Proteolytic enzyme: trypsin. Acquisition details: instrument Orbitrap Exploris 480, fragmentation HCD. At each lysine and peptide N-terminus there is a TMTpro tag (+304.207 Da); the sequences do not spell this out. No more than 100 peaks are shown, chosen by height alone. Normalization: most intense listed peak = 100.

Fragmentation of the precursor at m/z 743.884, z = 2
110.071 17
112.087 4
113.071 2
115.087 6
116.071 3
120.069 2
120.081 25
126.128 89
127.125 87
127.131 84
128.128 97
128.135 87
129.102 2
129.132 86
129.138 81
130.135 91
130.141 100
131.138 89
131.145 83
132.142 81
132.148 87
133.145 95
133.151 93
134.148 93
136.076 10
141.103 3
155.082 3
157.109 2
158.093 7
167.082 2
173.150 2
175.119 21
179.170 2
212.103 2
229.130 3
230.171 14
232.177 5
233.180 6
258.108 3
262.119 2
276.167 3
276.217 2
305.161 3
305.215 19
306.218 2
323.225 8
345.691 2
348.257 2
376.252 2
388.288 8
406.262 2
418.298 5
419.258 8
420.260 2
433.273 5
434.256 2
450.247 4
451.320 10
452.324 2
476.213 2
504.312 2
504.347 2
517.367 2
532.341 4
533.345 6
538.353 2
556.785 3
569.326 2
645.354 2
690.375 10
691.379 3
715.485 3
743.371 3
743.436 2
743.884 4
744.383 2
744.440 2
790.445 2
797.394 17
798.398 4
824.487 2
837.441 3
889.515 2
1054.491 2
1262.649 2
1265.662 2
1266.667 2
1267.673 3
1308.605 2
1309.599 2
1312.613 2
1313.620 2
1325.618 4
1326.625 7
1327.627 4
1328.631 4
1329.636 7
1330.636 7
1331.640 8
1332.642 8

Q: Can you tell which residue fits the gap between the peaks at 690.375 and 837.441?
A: A gap of 147.066 fits phenylalanine (F), residue mass 147.068.

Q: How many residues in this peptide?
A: Number of residues: 10.

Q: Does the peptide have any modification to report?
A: No modifications to list.

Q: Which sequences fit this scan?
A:
- QAADFAEQFR: 99%

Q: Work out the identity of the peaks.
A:
- Imm-R-NH3, 112.087
- Imm-F, 120.081
- tag reporter, 126.128
- tag reporter, 127.125
- tag reporter, 127.131
- tag reporter, 128.128
- tag reporter, 128.135
- tag reporter, 129.132
- tag reporter, 129.138
- tag reporter, 130.135
- tag reporter, 130.141
- tag reporter, 131.138
- tag reporter, 131.145
- tag reporter, 132.142
- tag reporter, 132.148
- tag reporter, 133.145
- tag reporter, 133.151
- tag reporter, 134.148
- y1-H2O, 157.109
- y1-NH3, 158.093
- y1, 175.119
- internal AAD, 258.108
- y2-NH3, 305.161
- tag ion, 305.215
- tag ion isotope, 306.218
- b1, 433.273
- y3, 450.247
- internal FAEQ, 476.213
- b2, 504.312
- b4, 690.375
- b4 isotope, 691.379
- prec++, 743.884
- prec++ isotope, 744.383
- y6, 797.394
- y6 isotope, 798.398
- b5, 837.441
- y9, 1054.491

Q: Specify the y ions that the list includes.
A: y1, y3, y6 and y9.

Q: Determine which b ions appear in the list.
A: b1, b2, b4 and b5.